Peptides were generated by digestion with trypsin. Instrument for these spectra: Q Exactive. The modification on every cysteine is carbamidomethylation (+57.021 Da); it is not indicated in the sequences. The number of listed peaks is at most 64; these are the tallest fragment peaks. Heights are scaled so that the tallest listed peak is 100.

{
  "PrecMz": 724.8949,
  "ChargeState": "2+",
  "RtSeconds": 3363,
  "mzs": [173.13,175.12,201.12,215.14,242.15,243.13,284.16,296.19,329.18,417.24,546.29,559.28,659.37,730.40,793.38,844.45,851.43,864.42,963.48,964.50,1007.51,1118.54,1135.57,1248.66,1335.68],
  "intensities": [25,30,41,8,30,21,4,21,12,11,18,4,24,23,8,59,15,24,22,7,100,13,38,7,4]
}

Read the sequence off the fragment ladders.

Taking the precursor at m/z 724.8949 with its charge of 2+, we get a neutral mass of 1447.775 Da.

y ions, from the C-terminus, starting at water plus a proton (19.018):
y1 175.12: +156.10 = R
y3 417.24: +242.12 = a gap consistent with E + L/I, or K + N, or N + Q
y4 546.29: +129.05 = E
y5 659.37: +113.08 = L/I
y6 730.40: +71.03 = A
y7 844.45: +114.05 = N
y8 1007.51: +163.06 = Y
y9 1135.57: +128.06 = Q
y10 1248.66: +113.09 = L/I
y11 1335.68: +87.02 = S
Delta mass, final y ion to intact peptide (MH+): 113.10 = L/I

Sequence with mass gaps: LSLQYNALE[gap 242.12]R. I and L are not distinguished.

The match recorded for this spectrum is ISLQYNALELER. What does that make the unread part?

242.12 Da is LE, whose residues add up to 242.127.
Calculated mass 1447.767 Da; observed 1447.775 Da.

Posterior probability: 99%
Peaks accounted for: a2+ (173.13) | y1+ (175.12) | b2+ (201.12) | internal LE-CO (215.14) | internal LQ (242.15) | internal LE (243.13) | b3-H2O+ (296.19) | internal SLQ (329.18) | y3+ (417.24) | y4+ (546.29) | y9-H2O++ (559.28) | y5+ (659.37) | y6+ (730.40) | y7+ (844.45) | y8+ (1007.51) | y9-NH3+ (1118.54) | y9+ (1135.57) | y10+ (1248.66) | y11+ (1335.68)